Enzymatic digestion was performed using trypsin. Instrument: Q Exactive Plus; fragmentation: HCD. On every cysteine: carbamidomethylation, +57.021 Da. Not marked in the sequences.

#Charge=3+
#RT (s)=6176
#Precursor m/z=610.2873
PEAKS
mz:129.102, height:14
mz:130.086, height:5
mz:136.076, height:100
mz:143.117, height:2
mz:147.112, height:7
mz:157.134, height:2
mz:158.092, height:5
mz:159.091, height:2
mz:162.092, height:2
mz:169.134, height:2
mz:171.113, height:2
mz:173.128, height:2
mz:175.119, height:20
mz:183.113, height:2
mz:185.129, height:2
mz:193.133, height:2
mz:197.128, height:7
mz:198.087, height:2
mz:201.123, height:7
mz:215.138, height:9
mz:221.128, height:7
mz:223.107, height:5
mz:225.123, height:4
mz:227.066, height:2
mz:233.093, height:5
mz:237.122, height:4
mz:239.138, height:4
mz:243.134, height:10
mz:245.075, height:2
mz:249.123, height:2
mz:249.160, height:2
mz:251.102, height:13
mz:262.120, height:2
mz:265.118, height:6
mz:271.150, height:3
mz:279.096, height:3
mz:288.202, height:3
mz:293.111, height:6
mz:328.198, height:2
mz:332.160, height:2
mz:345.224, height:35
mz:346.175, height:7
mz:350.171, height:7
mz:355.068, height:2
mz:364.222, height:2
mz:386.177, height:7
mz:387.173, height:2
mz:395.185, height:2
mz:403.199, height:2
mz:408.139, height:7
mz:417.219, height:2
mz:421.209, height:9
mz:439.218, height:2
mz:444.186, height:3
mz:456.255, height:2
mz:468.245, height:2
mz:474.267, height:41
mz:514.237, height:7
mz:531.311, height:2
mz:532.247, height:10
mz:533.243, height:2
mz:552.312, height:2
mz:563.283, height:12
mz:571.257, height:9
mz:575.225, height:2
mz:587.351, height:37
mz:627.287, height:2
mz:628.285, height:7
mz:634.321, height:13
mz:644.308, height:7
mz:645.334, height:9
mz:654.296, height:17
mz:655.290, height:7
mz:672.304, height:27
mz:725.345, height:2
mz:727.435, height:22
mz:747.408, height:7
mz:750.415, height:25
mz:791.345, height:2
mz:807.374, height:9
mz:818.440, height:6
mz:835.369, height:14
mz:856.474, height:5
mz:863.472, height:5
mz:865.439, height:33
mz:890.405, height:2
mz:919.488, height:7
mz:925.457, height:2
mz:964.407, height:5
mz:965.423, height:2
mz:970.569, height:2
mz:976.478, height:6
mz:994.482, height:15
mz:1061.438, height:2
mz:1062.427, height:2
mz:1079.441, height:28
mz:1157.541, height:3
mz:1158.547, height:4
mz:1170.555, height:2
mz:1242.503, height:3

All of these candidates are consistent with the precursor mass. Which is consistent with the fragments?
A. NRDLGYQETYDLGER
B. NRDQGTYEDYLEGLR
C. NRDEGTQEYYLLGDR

Best fit: B

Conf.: 0.99
Fragment ions: 136.076 immonium Y | 143.117 int(GL-CO) | 158.092 y1-NH3+ | 171.113 int(GL) | 175.119 y1+ | 215.138 int(LE-CO) | 225.123 int(LE-H2O) | 227.066 int(ED-H2O) | 237.122 int(TY-CO) | 243.134 int(LE) | 245.075 int(ED) | 251.102 int(DY-CO) | 265.118 int(TY) | 271.150 b2+ | 279.096 int(DY) | 288.202 y2+ | 293.111 int(YE) | 328.198 y3-NH3+ | 345.224 y3+ | 386.177 b3+ | 408.139 int(YED) | 456.255 y4-H2O+ | 474.267 y4+ | 514.237 b4+ | 571.257 b5+ | 587.351 y5+ | 644.308 a6+ | 654.296 b6-H2O+ | 672.304 b6+ | 750.415 y6+ | 807.374 a7+ | 835.369 b7+ | 865.439 y7+ | 964.407 b8+ | 976.478 y8-H2O+ | 994.482 y8+ | 1079.441 b9+ | 1157.541 y9+ | 1242.503 b10+